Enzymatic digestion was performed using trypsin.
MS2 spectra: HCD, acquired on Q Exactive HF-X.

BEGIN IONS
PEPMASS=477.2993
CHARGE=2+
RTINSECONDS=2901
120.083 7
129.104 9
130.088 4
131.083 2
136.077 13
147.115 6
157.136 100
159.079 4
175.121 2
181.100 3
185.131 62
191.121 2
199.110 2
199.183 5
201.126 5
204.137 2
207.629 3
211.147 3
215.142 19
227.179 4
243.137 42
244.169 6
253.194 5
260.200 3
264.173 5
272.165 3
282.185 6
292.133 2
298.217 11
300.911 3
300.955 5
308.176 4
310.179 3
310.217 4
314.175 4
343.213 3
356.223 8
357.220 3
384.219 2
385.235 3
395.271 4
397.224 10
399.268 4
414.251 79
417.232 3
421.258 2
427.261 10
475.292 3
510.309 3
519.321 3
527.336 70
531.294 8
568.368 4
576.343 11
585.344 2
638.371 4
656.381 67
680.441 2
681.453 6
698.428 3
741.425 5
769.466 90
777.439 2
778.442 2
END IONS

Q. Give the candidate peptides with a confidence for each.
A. AILELPARA 95%

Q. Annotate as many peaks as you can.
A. a2 = 157.136, y7 = 769.466, y4 = 414.251, y5 = 527.336, y6 = 656.381, b2 = 185.131, internal LE = 243.137, internal LE-28 = 215.142, b3 = 298.217, y4-17 = 397.224, b4 = 427.261, internal ILE = 356.223, internal LPA = 282.185, internal IL-28 = 199.183, y5^2 = 264.173, y6-18 = 638.371, internal IL = 227.179, a4 = 399.268, y4^2 = 207.629, internal LP = 211.147, y5-17 = 510.309, y7^2 = 385.235
Probably mixed in: DKLIGVDLGGTTIK/3 at m/z 477.29, with y1 = 147.115, y2 = 260.200, b3 = 357.220, y5 = 519.321, y6 = 576.343, b7 = 741.425